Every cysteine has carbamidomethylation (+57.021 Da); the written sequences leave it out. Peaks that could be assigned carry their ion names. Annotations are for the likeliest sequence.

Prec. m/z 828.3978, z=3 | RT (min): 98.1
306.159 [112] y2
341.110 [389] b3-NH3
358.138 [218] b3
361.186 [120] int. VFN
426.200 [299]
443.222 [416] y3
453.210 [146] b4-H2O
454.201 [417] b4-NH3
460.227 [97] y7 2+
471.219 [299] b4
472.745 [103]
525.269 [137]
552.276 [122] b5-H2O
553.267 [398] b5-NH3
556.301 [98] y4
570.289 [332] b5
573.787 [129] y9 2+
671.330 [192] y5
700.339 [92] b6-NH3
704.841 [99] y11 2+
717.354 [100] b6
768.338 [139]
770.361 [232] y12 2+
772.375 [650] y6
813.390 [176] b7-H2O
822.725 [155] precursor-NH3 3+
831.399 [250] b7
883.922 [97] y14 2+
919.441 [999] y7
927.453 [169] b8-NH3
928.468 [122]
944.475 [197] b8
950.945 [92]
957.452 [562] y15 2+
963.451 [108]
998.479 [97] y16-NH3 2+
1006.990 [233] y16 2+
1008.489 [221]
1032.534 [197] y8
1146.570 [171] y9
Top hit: QDNLVFNIMFDNIFTDLHMR
Chance of being right: 50%
Could also be: QDNLVFNIMFDNIFTDIHMR (50%)
The sequence fits with Ile and with Leu.
Neutral mass: 2482.172 Da

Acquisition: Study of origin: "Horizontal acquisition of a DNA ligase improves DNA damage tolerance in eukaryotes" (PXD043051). The sample derives from Adineta vaga. Sample details: material: whole animal soluble protein extract. enzyme=trypsin. For these measurements the instrument was timsTOF Pro.